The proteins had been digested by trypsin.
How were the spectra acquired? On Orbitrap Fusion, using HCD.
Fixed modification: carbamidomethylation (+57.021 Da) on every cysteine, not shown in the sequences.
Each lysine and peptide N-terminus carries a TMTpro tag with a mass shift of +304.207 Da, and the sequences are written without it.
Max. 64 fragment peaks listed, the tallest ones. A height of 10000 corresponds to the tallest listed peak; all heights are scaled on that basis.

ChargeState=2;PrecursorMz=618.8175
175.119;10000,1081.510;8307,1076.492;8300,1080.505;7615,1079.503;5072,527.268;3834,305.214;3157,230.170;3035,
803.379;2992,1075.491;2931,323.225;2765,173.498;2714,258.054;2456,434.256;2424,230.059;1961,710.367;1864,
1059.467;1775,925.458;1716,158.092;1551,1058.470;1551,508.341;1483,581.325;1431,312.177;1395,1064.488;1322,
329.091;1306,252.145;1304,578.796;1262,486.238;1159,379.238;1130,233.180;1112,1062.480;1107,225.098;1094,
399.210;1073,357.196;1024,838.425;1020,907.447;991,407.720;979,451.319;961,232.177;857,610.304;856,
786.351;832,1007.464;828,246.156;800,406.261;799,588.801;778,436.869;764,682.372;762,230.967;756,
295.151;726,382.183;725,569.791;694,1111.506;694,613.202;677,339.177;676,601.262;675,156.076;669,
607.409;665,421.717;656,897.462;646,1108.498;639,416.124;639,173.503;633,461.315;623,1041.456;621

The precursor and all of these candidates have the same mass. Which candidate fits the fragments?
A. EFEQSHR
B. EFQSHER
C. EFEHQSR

Candidate A: EFEQSHR. The number of matched b and y ions is 10 for A, 4 for B and 6 for C.

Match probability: 99%
Fragment assignments: y1 175.12, y2 312.18, y3 399.21, y4 527.27, y6 803.38, b1 434.26, b2 581.33, b3 710.37, b4 838.43, b5 925.46, y1-17 158.09, y2-17 295.15, y3-17 382.18, y6-17 786.35, b5-18 907.45, a1 406.26, a3 682.37, a5 897.46, prec-17^2+ 610.30, intact tag 305.21